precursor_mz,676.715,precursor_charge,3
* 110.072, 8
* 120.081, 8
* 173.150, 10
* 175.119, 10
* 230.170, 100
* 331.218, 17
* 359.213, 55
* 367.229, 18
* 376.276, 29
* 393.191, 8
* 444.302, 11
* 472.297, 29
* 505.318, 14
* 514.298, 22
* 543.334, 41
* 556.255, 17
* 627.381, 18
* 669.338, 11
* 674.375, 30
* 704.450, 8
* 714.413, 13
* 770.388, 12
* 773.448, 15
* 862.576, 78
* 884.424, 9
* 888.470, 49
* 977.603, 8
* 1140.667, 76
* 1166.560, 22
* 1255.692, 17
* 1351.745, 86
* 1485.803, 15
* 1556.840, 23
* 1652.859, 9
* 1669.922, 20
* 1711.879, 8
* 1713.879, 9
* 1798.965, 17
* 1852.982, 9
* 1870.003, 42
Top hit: (+229.16)-EIAMVDYDK(+229.16)EK(+229.16) (very high)
Modified residues: a TMT 6/10/11-plex tag on the N-terminus, a TMT 6/10/11-plex tag on K9 and a TMT 6/10/11-plex tag on K11 | Elemental formula: C82[13C]12H153N16[15N]3O27S | Theoretical neutral mass: 2027.1218 Da | Cleavages seen: 10 of 10 | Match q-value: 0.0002
Assignments:
| m/z | ion |
|---|---|
| 230.17 | intact tag |
| 331.22 | a1 |
| 359.21 | b1 |
| 376.28 | y1 |
| 444.30 | a2 |
| 472.30 | b2 |
| 505.32 | y2 |
| 543.33 | b3 |
| 674.38 | b4 |
| 773.45 | b5 |
| 862.58 | y3 |
| 888.47 | b6 |
| 977.60 | y4 |
| 1140.67 | y5 |
| 1166.56 | b8 |
| 1255.69 | y6 |
| 1485.80 | y8 |
| 1556.84 | y9 |
| 1652.86 | b10 |
| 1669.92 | y10 |

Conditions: Sample from Staphylococcus aureus. Conditions of this sample: tmt mix: ticagrelor doses and temperatures (2D thermal proteome profiling). The proteins were cleaved with trypsin. MS used: Q Exactive.